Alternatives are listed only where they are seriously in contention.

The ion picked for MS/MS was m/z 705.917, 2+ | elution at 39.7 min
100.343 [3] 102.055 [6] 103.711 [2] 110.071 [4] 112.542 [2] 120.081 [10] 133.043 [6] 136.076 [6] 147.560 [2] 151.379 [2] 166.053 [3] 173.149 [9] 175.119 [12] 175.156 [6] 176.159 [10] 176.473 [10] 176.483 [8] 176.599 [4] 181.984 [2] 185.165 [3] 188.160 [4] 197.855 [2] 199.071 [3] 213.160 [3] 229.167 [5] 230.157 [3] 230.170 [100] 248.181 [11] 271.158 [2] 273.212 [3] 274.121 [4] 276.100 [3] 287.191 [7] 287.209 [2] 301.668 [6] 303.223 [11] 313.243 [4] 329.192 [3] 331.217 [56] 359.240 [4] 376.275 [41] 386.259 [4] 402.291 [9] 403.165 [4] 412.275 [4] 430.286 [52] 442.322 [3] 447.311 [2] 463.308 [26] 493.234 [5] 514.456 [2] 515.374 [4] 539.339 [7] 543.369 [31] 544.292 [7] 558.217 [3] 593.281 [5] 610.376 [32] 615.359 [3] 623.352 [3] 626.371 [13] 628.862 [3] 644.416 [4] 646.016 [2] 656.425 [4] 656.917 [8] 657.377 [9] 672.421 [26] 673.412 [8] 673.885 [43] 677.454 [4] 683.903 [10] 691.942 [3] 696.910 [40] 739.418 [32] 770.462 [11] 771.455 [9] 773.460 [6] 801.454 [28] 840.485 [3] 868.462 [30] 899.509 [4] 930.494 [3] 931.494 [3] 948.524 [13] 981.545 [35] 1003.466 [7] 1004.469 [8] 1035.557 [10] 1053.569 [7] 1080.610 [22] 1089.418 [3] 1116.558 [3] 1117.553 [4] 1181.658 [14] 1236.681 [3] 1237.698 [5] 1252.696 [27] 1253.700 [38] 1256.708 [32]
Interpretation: (tmt)-TVLEEFSK(tmt)
Estimated confidence: 99%
Mods: a TMT 6/10/11-plex tag on the N-terminus and a TMT 6/10/11-plex tag on K8
Formula: C59[13C]8H109N11[15N]2O19
Monoisotopic mass: 1409.8172 Da
Explained intensity: 53%
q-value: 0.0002
Measured neutral mass: 1409.819 Da
Identified fragments: 102.055 [E immonium] | 120.081 [F immonium] | 185.165 [internal VL-CO] | 213.160 [internal VL] | 230.170 [cleaved tag] | 303.223 [a1] | 331.217 [b1] | 376.275 [y1] | 402.291 [a2] | 412.275 [b2-H2O] | 430.286 [b2] | 463.308 [y2] | 515.374 [a3] | 543.369 [b3] | 610.376 [y3] | 696.910 [prec-H2O^2+] | 739.418 [y4] | 773.460 [a5] | 801.454 [b5] | 868.462 [y5] | 948.524 [b6] | 981.545 [y6] | 1035.557 [b7] | 1080.610 [y7]

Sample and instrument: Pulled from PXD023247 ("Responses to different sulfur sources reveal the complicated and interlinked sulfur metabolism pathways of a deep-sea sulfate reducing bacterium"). Species of origin: Oceanidesulfovibrio marinus. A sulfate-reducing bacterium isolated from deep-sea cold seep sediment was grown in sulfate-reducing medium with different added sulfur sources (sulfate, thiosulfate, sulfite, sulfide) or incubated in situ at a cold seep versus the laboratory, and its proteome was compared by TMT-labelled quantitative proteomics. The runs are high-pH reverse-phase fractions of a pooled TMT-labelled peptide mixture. Experimental condition: run type: fraction series; strain: CS1; material: cells. The digest was prepared with trypsin. Mass spectrometer Q Exactive Plus, fragmentation HCD.